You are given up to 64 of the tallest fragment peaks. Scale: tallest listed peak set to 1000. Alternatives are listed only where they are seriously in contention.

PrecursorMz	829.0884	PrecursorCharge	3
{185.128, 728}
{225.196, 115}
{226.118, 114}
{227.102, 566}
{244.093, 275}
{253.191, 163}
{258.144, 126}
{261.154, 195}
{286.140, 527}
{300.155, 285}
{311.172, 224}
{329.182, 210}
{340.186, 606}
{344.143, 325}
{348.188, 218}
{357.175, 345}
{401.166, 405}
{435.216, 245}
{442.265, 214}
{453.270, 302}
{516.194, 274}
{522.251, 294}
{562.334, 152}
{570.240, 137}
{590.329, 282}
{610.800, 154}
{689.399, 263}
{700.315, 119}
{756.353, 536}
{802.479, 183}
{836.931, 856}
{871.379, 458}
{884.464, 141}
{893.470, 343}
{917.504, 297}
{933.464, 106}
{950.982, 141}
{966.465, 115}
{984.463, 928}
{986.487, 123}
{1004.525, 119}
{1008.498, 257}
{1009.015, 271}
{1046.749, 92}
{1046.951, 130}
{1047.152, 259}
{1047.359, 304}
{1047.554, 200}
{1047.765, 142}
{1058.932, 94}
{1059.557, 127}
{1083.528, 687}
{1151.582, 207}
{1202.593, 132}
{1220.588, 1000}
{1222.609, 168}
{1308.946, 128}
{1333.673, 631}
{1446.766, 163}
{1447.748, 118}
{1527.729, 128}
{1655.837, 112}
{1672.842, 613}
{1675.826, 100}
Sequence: LADGLDDLPEILHVLDSFSSSNK
Confidence in the match: 99%
Mods: none
Chemical formula: C109H173N27O39
Calculated mass: 2484.2384 Da
Mass error: +2.0 ppm
Intensity explained: 74%
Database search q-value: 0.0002
Precursor neutral mass: 2484.243 Da
Order taken from the database: L1-A2, P9-E10, S17-F18, N22-K23
Peak labels: [(185.13, "b2"), (227.10, "int. PE"), (244.09, "int. ADG"), (261.15, "y2"), (286.14, "int. DGL"), (300.16, "b3"), (329.18, "a4"), (340.19, "int. LPE"), (344.14, "int. LDD"), (348.19, "y3"), (357.18, "b4"), (401.17, "int. DGLD"), (435.22, "y4"), (453.27, "int. LPEI"), (522.25, "y5"), (590.33, "int. PEILH"), (610.80, "y11^2"), (689.40, "int. PEILHV"), (700.32, "b7"), (756.35, "y7"), (836.93, "y15^2"), (871.38, "y8"), (884.46, "y16-H2O^2"), (893.47, "y16^2"), (950.98, "y17^2"), (966.47, "y9-H2O"), (984.46, "y9"), (1008.50, "y18^2"), (1083.53, "y10"), (1202.59, "y11-H2O"), (1220.59, "y11"), (1333.67, "y12"), (1446.77, "y13"), (1655.84, "y15-NH3"), (1672.84, "y15")]

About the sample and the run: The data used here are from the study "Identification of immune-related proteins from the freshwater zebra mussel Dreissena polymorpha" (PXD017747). Sample organism: Dreissena polymorpha. Enzyme used for proteolysis: trypsin. For these measurements the instrument was Q Exactive HF.